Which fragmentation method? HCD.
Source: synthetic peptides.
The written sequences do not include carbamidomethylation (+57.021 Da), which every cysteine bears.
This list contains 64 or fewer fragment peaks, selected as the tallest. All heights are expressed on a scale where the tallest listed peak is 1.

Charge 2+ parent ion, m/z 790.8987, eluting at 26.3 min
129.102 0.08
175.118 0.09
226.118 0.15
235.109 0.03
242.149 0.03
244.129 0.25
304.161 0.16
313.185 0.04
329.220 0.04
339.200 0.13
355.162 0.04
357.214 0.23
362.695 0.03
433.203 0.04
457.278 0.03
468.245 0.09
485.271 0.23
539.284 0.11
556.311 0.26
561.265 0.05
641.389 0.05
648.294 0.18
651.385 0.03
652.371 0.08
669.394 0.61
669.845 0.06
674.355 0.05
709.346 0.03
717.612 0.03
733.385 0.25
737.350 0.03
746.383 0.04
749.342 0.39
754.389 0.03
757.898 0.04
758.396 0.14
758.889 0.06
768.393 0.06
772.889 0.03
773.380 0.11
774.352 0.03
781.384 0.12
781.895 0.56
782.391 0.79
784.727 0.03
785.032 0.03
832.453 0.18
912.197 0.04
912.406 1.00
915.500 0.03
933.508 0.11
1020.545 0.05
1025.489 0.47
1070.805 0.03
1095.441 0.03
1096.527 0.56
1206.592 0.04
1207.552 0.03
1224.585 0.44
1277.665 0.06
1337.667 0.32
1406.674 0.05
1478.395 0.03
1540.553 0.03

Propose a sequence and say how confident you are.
{"DKLQAIYTSQEER": "99%"}

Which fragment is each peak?
y(1) 175.118 | b(2)-H2O 226.118 | LQ internal 242.149 | b(2) 244.129 | y(2) 304.161 | LQA internal 313.185 | a(3) 329.220 | b(3)-H2O 339.200 | b(3) 357.214 | y(3) 433.203 | a(4) 457.278 | b(4)-NH3 468.245 | b(4) 485.271 | b(5)-NH3 539.284 | b(5) 556.311 | y(4) 561.265 | y(5) 648.294 | b(6)-H2O 651.385 | b(6)-NH3 652.371 | b(6) 669.394 | y(12)^2 733.385 | y(6) 749.342 | precursor-H2O^2 781.895 | precursor-NH3^2 782.391 | b(7) 832.453 | y(7) 912.406 | b(8)-H2O 915.500 | b(8) 933.508 | b(9) 1020.545 | y(8) 1025.489 | y(9) 1096.527 | y(10)-NH3 1207.552 | y(10) 1224.585 | y(11) 1337.667 | b(12) 1406.674

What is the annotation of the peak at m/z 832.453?
That's b(7) at m/z 832.453, in other words the first 7 residues (DKLQAIY), charge 1+.

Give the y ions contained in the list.
y1, y2, y3, y4, y5, y6, y7, y8, y9, y10, y11 and y12.

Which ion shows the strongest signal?
The m/z 912.406 peak is y(7), meaning the last 7 residues (YTSQEER), charge 1+.